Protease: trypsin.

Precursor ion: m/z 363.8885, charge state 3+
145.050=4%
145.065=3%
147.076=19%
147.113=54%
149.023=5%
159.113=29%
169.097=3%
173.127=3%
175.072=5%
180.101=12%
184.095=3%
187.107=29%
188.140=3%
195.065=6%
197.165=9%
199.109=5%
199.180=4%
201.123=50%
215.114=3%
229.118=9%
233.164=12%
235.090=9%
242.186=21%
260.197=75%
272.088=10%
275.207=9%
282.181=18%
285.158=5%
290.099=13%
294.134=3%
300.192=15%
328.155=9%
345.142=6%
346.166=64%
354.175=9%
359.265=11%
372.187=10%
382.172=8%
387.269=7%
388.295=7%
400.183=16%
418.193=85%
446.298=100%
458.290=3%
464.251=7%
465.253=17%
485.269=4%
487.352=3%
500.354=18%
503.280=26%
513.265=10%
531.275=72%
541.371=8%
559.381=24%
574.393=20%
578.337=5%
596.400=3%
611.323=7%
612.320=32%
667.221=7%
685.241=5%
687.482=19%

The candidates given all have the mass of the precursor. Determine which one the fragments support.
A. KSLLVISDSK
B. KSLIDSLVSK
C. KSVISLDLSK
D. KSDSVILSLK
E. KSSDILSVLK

Answer: E (KSSDILSVLK). The matched b and y ions number 2 for A, 2 for B, 1 for C, 3 for D and 7 for E.

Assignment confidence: 99%
Peak identities: 147.08 internal SS-28 | 147.11 y1 | 159.11 internal SV-28 | 169.10 internal SV-18 | 173.13 internal LS-28 | 175.07 internal SS | 187.11 internal SV | 188.14 a2 | 199.11 b2-17 | 201.12 internal LS | 229.12 internal DI | 242.19 y2-18 | 260.20 y2 | 272.09 internal SSD-18 | 282.18 internal LSV-18 | 285.16 b3-18 | 290.10 internal SSD | 300.19 internal LSV | 359.27 y3 | 400.18 b4-18 | 418.19 b4 | 446.30 y4 | 503.28 a5 | 513.27 b5-18 | 531.28 b5 | 541.37 y5-18 | 559.38 y5